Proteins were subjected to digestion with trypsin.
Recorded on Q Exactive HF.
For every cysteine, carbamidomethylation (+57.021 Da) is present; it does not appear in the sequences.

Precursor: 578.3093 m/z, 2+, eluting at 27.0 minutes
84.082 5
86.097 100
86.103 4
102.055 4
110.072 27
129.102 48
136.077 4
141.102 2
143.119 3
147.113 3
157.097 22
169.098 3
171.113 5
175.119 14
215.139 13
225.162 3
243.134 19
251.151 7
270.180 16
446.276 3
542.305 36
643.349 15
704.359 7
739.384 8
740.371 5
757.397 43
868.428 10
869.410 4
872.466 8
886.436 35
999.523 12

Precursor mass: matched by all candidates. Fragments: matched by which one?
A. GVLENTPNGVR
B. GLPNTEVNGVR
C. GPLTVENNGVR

A fits best. Totals of matched b and y ions: 8 for A, 2 for B and 1 for C.

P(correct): 99%
Annotated peaks:
86.097,immonium L/I
102.055,immonium E
129.102,a2
157.097,b2
175.119,y1
215.139,int. LE-CO
243.134,int. LE
270.180,b3
542.305,y5
643.349,y6
739.384,y7-H2O
740.371,y7-NH3
757.397,y7
868.428,y8-H2O
869.410,y8-NH3
886.436,y8
999.523,y9